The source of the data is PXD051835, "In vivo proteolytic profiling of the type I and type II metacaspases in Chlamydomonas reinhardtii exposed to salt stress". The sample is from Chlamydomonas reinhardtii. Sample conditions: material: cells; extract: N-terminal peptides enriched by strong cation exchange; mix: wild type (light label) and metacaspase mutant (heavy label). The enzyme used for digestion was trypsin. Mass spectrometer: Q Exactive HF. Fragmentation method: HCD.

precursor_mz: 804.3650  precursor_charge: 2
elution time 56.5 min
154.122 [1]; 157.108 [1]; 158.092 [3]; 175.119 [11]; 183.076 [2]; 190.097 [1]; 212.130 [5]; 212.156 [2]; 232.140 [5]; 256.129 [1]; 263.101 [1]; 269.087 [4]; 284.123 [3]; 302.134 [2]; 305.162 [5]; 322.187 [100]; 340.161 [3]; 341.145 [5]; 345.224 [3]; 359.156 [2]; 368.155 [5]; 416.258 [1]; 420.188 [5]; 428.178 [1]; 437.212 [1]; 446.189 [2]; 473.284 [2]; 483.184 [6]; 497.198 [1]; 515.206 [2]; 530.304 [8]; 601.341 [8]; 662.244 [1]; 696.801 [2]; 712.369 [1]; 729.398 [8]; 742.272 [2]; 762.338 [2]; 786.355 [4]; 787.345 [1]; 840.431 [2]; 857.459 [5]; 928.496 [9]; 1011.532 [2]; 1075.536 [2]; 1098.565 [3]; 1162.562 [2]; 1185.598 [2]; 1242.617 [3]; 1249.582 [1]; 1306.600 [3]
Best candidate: [Acetyl]-SATGSSM[Oxidation]AQQAGGALGR (fairly high, 90%)
Calculated monoisotopic mass: 1606.7369 Da | Share of listed intensity explained: 40% | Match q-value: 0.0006 | Protein: Peptidase M50 domain-containing protein (CHLRE_02g115050v5, A0A2K3E387) | Location: 2-18 | Taxon: Chlamydomonas reinhardtii | Observed mass: 1606.715 Da
Ions assigned: 157.11 is y1-H2O; 158.09 is y1-NH3; 175.12 is y1; 183.08 is b2-H2O; 232.14 is y2; 284.12 is b3-H2O; 302.13 is b3; 341.15 is b4-H2O; 345.22 is y3; 359.16 is b4; 416.26 is y4; 428.18 is b5-H2O; 446.19 is b5; 473.28 is y5; 515.21 is b6-H2O; 530.30 is y6; 601.34 is y7; 662.24 is b7-H2O; 712.37 is y8-NH3; 729.40 is y8; 840.43 is y9-NH3; 857.46 is y9; 928.50 is y10; 1011.53 is y11-CH4SO; 1075.54 is y11; 1098.57 is y12-CH4SO; 1162.56 is y12; 1185.60 is y13-CH4SO; 1242.62 is y14-CH4SO